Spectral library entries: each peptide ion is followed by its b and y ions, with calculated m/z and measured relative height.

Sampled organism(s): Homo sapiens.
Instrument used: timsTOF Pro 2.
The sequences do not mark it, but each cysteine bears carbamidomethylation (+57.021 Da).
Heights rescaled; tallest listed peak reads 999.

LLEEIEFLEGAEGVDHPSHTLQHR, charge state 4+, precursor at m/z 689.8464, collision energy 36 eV
485.261	637	b4
488.260	881	y8^2+
556.789	637	y9^2+
598.345	582	b5
614.302	535	y10^2+
654.368	590	y5
727.387	440	b6
756.869	535	y13^2+
791.427	590	y6
820.898	480	y15^2+
874.456	244	b7
878.459	519	y7
885.419	401	y16^2+
941.961	999	y17^2+
975.512	322	y8
987.540	472	b8
1015.496	393	y18^2+
1080.017	315	y19^2+

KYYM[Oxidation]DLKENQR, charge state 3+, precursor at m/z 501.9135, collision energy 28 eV
394.225	941	y6^2+
417.220	331	y3
455.229	949	b3
525.256	359	y8^2+
546.263	719	y4
606.788	639	y9^2+
674.358	697	y5
688.319	999	y10^2+
717.291	359	b5
787.442	331	y6
830.375	467	b6
902.469	474	y7
958.470	690	b7

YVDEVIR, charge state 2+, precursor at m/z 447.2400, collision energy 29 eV
263.139	418	b2
378.166	745	b3
387.271	291	y3
507.209	388	b4
516.314	805	y4
606.277	357	b5
631.341	999	y5
719.361	266	b6
730.409	951	y6

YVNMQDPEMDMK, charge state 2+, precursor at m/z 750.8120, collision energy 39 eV
263.139	349	b2
278.153	645	y2
377.182	577	b3
393.180	262	y3
508.222	417	b4
524.221	281	y4
636.281	242	b5
653.263	422	y5
750.316	960	y6
751.308	999	b6
865.343	659	y7
977.403	306	b8
993.402	276	y8
1124.442	238	y9
1223.471	218	b10
1238.485	572	y10
1337.553	175	y11

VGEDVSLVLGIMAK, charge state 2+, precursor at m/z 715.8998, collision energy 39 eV
349.190	677	y3
462.274	698	y4
587.267	473	b6
632.380	462	y6
700.351	408	b7
731.448	752	y7
844.532	526	y8
931.565	505	y9
969.525	247	b10
1145.660	999	y11